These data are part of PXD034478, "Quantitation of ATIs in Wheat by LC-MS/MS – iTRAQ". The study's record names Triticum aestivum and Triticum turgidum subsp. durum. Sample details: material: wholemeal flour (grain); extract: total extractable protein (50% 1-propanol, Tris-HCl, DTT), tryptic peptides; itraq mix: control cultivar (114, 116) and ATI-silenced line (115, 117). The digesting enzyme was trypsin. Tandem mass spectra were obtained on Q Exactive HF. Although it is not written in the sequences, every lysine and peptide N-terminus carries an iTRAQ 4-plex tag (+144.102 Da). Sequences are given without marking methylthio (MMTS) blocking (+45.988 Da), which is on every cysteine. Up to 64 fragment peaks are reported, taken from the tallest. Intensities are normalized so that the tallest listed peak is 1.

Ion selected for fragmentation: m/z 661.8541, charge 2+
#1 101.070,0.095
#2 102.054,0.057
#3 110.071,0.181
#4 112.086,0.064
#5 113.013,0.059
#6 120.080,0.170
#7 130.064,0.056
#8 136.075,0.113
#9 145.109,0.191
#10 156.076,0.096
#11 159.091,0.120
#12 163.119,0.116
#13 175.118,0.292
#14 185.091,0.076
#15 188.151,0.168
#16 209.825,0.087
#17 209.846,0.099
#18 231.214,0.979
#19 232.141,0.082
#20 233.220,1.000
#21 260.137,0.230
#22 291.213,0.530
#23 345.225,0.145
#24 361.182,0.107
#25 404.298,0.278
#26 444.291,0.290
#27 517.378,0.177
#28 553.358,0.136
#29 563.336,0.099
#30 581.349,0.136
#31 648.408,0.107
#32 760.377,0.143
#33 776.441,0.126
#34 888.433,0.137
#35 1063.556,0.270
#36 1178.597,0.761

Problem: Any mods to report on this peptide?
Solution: The answer is no.

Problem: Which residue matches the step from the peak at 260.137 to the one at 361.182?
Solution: Gap of 101.045 observed, consistent with residue mass 101.048 for threonine (T).

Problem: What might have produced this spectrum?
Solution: {"DTWNVQLFR": "confident, 99%"}

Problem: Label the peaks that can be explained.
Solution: 101.070 = Q immonium, 112.086 = R-NH3 immonium, 120.080 = F immonium, 145.109 = cleaved tag, 159.091 = W immonium, 175.118 = y1, 232.141 = a1, 260.137 = b1, 361.182 = b2, 563.336 = y4, 760.377 = b5, 776.441 = y6, 888.433 = b6, 1063.556 = y8

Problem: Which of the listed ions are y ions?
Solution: y1, y4, y6 and y8.

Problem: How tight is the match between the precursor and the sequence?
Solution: The calculated value is m/z 661.8523, and the resulting error is +2.7 ppm.

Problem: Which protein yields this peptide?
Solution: Phospholipase D (TRITD_3Bv1G054150, A0A9R1RYU1, Triticum turgidum), residues 462 to 470 (other genes whose proteins hold it: 3).